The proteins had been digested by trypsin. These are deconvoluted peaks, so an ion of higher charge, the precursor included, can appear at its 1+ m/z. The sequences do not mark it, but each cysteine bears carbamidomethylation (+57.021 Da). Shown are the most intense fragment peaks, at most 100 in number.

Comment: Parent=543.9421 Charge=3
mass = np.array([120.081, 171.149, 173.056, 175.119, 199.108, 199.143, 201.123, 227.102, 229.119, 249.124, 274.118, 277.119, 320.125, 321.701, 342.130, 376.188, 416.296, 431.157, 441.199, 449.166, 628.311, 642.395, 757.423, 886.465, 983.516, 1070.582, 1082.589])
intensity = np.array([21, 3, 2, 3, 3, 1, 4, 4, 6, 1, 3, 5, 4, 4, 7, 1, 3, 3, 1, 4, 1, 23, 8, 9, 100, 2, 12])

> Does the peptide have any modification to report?
No modifications to list.

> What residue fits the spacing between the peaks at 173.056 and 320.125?
A gap of 147.069 fits phenylalanine (F), residue mass 147.068.

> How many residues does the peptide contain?
Residue count: 14.

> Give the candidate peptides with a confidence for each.
DGFEVVPEDPELKR 99%

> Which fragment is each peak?
y8 = 983.516, y5 = 642.395, immonium F = 120.081, y9 = 1082.589, y7 = 886.465, y6 = 757.423, PED internal = 342.130, EV internal = 229.119, FE internal = 277.119, y5^2 = 321.701, b3 = 320.125, PE internal = 227.102, b4 = 449.166, EV-CO internal = 201.123, y3 = 416.296, VV-CO internal = 171.149, y1 = 175.119, b4-H2O = 431.157, PE-CO internal = 199.108, b2 = 173.056, VV internal = 199.143, FEV internal = 376.188, FE-CO internal = 249.124, VPED internal = 441.199

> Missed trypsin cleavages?
Yes, 1; the enzyme did not cut after K13.